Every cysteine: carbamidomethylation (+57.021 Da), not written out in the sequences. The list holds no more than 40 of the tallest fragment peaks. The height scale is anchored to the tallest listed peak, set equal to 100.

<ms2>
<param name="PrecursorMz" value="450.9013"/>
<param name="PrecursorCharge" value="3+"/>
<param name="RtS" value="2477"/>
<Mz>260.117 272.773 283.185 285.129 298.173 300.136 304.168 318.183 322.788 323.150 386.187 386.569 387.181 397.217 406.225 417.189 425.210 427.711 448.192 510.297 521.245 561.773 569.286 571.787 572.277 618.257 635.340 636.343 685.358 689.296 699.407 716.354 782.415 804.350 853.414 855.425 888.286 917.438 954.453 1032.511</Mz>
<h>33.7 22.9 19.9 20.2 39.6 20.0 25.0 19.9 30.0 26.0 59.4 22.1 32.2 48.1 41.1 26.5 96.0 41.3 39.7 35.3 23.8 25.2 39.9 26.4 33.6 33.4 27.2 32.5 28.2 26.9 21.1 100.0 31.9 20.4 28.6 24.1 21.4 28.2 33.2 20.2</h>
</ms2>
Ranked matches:
* PLSVTHFYSATK: very high, 99%
Modified residues: none; Elemental formula: C63H95N15O18; Order not fixed by the main ion series: P1-S3, A10-K12
Peak assignments:
mz,ion
716.35,y6+
425.21,internal SVTH
406.23,y4+
569.29,y5+
448.19,internal HFY
298.17,b3+
954.45,y8+
782.42,b7+
853.41,y7+
635.34,b6+
561.77,y10-H2O++
1032.51,b9+
318.18,b6++

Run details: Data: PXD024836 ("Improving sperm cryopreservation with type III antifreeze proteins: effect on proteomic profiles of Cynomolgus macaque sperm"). Sample conditions: organism: Macaca fascicularis; material: sperm. Enzymatic digestion was performed using trypsin. Acquired on timsTOF Pro.